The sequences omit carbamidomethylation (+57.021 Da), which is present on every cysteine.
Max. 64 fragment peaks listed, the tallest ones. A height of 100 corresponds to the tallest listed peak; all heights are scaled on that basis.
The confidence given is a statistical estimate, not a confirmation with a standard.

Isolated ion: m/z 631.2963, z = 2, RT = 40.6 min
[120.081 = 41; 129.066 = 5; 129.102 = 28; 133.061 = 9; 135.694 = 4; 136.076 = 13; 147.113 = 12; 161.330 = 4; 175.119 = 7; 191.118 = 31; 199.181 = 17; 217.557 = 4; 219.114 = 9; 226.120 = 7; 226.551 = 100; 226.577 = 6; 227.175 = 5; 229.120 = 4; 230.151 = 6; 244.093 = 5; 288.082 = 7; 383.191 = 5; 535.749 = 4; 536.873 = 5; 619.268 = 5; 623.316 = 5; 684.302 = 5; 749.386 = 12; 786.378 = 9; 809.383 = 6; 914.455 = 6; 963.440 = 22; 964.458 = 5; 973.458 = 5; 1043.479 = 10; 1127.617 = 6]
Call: AFEQYNNFTK - good, 90%
Modifications: none | Mass error: +0.4 ppm | Matched intensity: 38% | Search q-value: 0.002 | Neutral mass: 1260.578 Da
Peak annotations: {"imm F": 120.081, "a(2)": 191.118, "y(1)-H2O": 129.102, "imm Y": 136.076, "y(1)": 147.113, "y(8)": 1043.479, "b(2)": 219.114, "y(6)": 786.378, "y(2)-H2O": 230.151, "y(5)": 623.316}

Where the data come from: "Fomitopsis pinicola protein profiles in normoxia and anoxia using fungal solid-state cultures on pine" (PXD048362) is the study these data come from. The sample derives from Fomitopsis pinicola. Proteolysis: trypsin. Instrument = Orbitrap Exploris 480.